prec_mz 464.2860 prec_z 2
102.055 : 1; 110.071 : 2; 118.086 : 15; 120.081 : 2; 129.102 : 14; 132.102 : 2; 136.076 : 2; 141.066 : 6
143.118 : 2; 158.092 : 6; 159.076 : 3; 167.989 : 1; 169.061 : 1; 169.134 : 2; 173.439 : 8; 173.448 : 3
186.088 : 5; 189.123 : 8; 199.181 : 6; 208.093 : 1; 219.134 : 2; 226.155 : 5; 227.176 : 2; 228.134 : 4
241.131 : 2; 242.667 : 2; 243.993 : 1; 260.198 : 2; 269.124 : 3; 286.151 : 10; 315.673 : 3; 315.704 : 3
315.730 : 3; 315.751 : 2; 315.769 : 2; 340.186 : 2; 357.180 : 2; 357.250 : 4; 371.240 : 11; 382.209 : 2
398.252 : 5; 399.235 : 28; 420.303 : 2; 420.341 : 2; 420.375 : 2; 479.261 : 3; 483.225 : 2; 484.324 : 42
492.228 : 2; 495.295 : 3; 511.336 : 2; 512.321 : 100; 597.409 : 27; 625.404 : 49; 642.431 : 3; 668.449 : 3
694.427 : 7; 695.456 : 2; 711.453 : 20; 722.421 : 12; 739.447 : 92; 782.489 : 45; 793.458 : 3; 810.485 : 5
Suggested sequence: REIIINAV
Match probability: 99%
Lower-ranked matches: none
Mods: none
Elemental formula: C41H74N12O12
Precursor error: +2.7 ppm
Share of listed intensity explained: 81%
Backbone bonds with an ion: 6 of 7
Taxon: Homo sapiens
Precursor neutral mass: 926.557 Da
Order taken from the database: R1-E2
Peak identities:
102.055 : 1 "E immonium"; 110.071 : 2 "unknown"; 118.086 : 15 "y1"; 120.081 : 2 "unknown"; 129.102 : 14 "unknown"; 132.102 : 2 "unknown"; 136.076 : 2 "unknown"; 141.066 : 6 "unknown"
143.118 : 2 "unknown"; 158.092 : 6 "int. NA-CO"; 159.076 : 3 "unknown"; 167.989 : 1 "unknown"; 169.061 : 1 "unknown"; 169.134 : 2 "unknown"; 173.439 : 8 "unknown"; 173.448 : 3 "unknown"
186.088 : 5 "int. NA"; 189.123 : 8 "y2"; 199.181 : 6 "int. II-CO"; 208.093 : 1 "unknown"; 219.134 : 2 "unknown"; 226.155 : 5 "unknown"; 227.176 : 2 "int. II"; 228.134 : 4 "int. IN"
241.131 : 2 "unknown"; 242.667 : 2 "unknown"; 243.993 : 1 "unknown"; 260.198 : 2 "unknown"; 269.124 : 3 "b2-NH3"; 286.151 : 10 "b2"; 315.673 : 3 "unknown"; 315.704 : 3 "unknown"
315.730 : 3 "unknown"; 315.751 : 2 "unknown"; 315.769 : 2 "unknown"; 340.186 : 2 "unknown"; 357.180 : 2 "unknown"; 357.250 : 4 "unknown"; 371.240 : 11 "a3"; 382.209 : 2 "b3-NH3"
398.252 : 5 "unknown"; 399.235 : 28 "b3"; 420.303 : 2 "unknown"; 420.341 : 2 "unknown"; 420.375 : 2 "unknown"; 479.261 : 3 "unknown"; 483.225 : 2 "unknown"; 484.324 : 42 "a4"
492.228 : 2 "unknown"; 495.295 : 3 "b4-NH3"; 511.336 : 2 "unknown"; 512.321 : 100 "b4"; 597.409 : 27 "a5"; 625.404 : 49 "b5"; 642.431 : 3 "unknown"; 668.449 : 3 "unknown"
694.427 : 7 "unknown"; 695.456 : 2 "unknown"; 711.453 : 20 "a6"; 722.421 : 12 "b6-NH3"; 739.447 : 92 "b6"; 782.489 : 45 "a7"; 793.458 : 3 "b7-NH3"; 810.485 : 5 "b7"

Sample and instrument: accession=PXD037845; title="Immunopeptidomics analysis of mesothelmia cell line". Taxon: Homo sapiens. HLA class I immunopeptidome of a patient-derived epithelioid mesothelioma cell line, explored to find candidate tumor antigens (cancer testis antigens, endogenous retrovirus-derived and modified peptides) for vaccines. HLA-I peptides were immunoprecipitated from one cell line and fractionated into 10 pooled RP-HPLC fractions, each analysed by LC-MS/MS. The samples were not digested with a protease. Data acquired on Orbitrap Fusion.